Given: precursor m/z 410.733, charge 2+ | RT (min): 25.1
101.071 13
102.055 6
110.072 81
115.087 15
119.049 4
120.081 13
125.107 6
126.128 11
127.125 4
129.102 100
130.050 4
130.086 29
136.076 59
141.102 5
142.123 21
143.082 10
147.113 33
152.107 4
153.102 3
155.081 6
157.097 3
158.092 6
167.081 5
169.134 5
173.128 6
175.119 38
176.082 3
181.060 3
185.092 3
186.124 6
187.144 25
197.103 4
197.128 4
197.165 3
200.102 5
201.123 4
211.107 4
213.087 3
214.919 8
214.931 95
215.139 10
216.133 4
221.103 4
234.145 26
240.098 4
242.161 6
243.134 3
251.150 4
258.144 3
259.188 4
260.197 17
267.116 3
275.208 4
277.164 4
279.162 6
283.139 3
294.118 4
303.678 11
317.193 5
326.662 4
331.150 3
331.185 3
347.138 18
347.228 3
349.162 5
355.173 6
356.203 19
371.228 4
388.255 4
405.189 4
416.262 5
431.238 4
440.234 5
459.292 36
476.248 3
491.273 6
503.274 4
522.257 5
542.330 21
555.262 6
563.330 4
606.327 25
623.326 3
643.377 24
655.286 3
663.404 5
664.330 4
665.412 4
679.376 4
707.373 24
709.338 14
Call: LTM(ox)AQLK, probability 0.99
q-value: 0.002
Protein match: Signal recognition particle subunit SRP72 (SRP72, O76094)
Neutral mass: 819.451 Da
Assigned peaks: [(147.113, "y1"), (260.197, "y2"), (388.255, "y3"), (459.292, "y4"), (606.327, "y5"), (707.373, "y6"), (215.139, "b2"), (129.102, "y1-H2O"), (130.086, "y1-NH3"), (371.228, "y3-NH3"), (542.330, "y5-CH4SO"), (643.377, "y6-CH4SO"), (197.128, "b2-H2O"), (187.144, "a2"), (101.071, "immonium Q")]

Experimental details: Recorded for this sample: material: SDS-PAGE gel band of immunoprecipitate; treatment: immunoprecipitation with monoclonal antibody; extract: antibody pull-down, in-gel digest. The protein sample was treated with trypsin for digestion. Fragmentation mode: HCD.